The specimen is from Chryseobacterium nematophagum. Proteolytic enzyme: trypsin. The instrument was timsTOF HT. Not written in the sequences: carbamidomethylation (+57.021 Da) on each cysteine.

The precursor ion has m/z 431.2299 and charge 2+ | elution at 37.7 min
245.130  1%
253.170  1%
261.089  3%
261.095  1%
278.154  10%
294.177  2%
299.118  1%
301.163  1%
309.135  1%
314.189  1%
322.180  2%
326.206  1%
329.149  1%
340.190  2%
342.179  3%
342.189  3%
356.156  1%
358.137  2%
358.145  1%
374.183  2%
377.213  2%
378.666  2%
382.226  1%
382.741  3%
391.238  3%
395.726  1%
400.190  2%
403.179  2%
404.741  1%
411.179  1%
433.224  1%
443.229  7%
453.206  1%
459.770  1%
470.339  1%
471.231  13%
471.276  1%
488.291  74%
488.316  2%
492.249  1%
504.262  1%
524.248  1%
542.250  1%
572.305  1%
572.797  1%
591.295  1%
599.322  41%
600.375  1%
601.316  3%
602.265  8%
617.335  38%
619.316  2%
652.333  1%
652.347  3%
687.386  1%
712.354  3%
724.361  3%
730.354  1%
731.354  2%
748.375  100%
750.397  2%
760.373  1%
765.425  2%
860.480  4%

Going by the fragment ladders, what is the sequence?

The uncharged mass of the precursor at m/z 431.2299 (2+) is 860.445 Da.

With water plus a proton (19.018) as the starting point, the y ladder from the C-terminus reads:
y2 278.154: +259.136 = a gap (could be K + M, in either order)
y3 391.238: +113.084 = L/I
y4 488.291: +97.053 = P
y5 617.335: +129.044 = E
y6 748.375: +131.040 = M
From the last y ion up to MH+: 113.08 = L/I

b-ion ladder, read starting at the N-terminus, from a single proton (1.007):
b2 245.130: +244.123 = a gap (could be F + P, or L/I + M, in either order)
b4 471.231: +226.101 = a gap (could be E + P, in either order)
From the final b ion to the full peptide (MH+, water subtracted): 372.21 = a gap of unknown composition

That gives LMEPL[259.136 Da]; these steps do not settle the rest. Read L as L or I.

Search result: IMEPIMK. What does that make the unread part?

259.136 = MK (calculated 259.135)
The whole peptide comes to 860.450 Da, against 860.445 measured.

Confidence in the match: secure, 98%
Explained peaks: 748.375 (y6), 488.291 (y4), 599.322 (y5-H2O), 617.335 (y5), 471.231 (b4), 278.154 (y2), 391.238 (y3), 261.089 (int ME), 340.190 (int EPI), 731.354 (y6-NH3), 358.145 (int MEP), 245.130 (b2)